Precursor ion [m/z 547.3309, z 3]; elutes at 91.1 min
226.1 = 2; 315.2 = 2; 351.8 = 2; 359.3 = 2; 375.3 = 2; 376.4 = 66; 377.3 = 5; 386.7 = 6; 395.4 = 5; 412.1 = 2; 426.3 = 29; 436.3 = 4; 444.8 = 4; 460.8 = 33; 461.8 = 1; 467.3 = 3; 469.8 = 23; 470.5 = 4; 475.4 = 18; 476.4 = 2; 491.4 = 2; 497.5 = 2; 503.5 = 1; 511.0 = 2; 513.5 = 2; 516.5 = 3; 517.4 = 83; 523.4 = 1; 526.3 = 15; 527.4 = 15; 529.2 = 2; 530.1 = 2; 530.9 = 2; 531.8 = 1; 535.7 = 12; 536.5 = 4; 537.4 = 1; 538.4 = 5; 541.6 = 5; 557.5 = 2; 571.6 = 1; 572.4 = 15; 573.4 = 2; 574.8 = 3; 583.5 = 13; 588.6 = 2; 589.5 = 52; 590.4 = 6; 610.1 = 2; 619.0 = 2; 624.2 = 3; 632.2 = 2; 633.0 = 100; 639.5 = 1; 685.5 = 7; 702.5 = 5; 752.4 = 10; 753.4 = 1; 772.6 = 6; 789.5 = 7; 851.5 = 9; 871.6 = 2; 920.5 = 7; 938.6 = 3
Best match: (+229.16)-EPAPQVSLNVK(+229.16)
Reliability: high
Other candidates: n/a
PTMs: a TMT 6/10/11-plex tag on the N-terminus and a TMT 6/10/11-plex tag on K11; Elemental formula: C68[13C]8H128N16[15N]2O21; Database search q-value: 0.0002; Source protein: Helicase ARIP4 (RAD54L2, Q9Y4B4); Protein positions: 913-923; Taxon: Homo sapiens; Order not shown by the fragments: E1-Q5
Peak labels: 351.8 is y4++; 376.4 is y1; 377.3 is y1 iso1; 395.4 is y5++; 426.3 is b6++; 444.8 is y6++; 460.8 is b7-H2O++; 469.8 is b7++; 475.4 is y2; 476.4 is y2 iso1; 517.4 is b8-H2O++; 526.3 is b8++; 572.4 is y3-NH3; 573.4 is y3-NH3 iso1; 583.5 is b9++; 589.5 is y3; 590.4 is y3 iso1; 633.0 is b10++; 685.5 is y4-NH3; 702.5 is y4; 752.4 is b5; 753.4 is b5 iso1; 772.6 is y5-NH3; 789.5 is y5; 851.5 is b6; 920.5 is b7-H2O; 938.6 is b7

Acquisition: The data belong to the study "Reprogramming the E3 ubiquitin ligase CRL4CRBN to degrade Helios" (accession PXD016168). Biological source: Homo sapiens. Experimental condition: run type: fraction series; strain: Jurkat; material: cells; health: T-cell acute lymphoblastic leukemia cell line; time: 4 hours; tmt channels: vehicle (DMSO) x3, ALV1 1 µM, ALV2 1 µM; fraction: 24. Proteolytic enzyme: trypsin. Measured on Orbitrap Fusion Lumos (CID). MS2 resolution: low (0.5 m/z tolerance).